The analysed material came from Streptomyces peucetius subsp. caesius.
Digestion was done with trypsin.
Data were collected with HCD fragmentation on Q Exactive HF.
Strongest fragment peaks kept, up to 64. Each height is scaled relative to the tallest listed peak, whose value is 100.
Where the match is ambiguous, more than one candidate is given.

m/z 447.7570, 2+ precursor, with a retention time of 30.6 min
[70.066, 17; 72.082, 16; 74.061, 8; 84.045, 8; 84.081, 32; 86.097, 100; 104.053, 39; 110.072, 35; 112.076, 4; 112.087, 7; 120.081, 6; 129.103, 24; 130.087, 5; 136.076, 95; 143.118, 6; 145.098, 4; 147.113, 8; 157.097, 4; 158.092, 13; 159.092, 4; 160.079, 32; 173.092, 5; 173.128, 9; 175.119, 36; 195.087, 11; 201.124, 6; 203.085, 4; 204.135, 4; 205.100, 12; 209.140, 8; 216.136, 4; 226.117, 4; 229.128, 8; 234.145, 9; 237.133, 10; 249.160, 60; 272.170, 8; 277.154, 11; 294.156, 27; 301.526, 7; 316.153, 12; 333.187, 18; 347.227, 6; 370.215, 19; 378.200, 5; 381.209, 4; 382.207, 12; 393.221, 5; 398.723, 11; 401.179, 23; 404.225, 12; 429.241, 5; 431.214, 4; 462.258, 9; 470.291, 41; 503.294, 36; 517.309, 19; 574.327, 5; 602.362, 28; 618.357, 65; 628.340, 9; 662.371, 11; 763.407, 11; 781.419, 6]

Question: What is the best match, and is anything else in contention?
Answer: LYTALGTR [98%]

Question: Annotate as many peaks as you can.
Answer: Imm-T at 74.061, Imm-L/I at 86.097, Imm-R-NH3 at 112.087, Imm-Y at 136.076, int(TA-CO) at 145.098, y1-NH3 at 158.092, int(TA) at 173.092, y1 at 175.119, a2 at 249.160, b2 at 277.154, y3 at 333.187, b3 at 378.200, y7-H2O 2+ at 382.207, y4-NH3 at 429.241, y5 at 517.309, y6 at 618.357, y7-H2O at 763.407, y7 at 781.419

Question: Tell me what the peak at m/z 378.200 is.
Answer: m/z: 378.200 | Ion: b3 | Description: the first 3 residues (LYT), charge 1+

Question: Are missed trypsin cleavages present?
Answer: Missed sites: 0.

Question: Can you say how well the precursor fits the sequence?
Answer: The calculated m/z equals 447.7558; accordingly, the error equals +2.7 ppm.